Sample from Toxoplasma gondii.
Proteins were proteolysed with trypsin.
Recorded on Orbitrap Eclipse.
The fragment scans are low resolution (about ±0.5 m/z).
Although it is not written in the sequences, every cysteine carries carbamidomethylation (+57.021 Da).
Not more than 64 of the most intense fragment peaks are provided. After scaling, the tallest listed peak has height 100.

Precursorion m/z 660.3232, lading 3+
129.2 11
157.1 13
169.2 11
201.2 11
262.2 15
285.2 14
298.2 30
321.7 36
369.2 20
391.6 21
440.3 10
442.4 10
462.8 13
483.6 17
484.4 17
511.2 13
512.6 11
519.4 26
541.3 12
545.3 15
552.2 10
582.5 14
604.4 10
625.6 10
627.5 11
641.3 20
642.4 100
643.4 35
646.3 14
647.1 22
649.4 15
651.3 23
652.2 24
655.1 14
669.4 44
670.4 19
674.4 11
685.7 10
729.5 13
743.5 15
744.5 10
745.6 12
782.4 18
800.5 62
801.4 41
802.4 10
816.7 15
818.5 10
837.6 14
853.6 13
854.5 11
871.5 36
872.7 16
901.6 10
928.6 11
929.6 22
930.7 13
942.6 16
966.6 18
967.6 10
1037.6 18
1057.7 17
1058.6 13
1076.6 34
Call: AGPSADAVPAEAAAGTPQGNAR (fairly confident, 90%)
Theoretical neutral mass: 1977.9504 Da | Explained intensity: 42% | Bond coverage: 9 of 21 | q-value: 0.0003 | Organism: Toxoplasma gondii | Neutral mass: 1977.948 Da
Interpreted peaks:
m/z 642.4: y6
m/z 800.5: y8
m/z 669.4: b8 or b16 2+
m/z 801.4: y8 isotope
m/z 321.7: y6 2+
m/z 871.5: y9
m/z 643.4: y6 isotope
m/z 519.4: b12 2+
m/z 1037.6: b12
m/z 966.6: b11
m/z 942.6: y10
m/z 743.5: y7
m/z 545.3: y5
m/z 285.2: a4
m/z 837.6: b10
m/z 129.2: b2
m/z 967.6: b11 isotope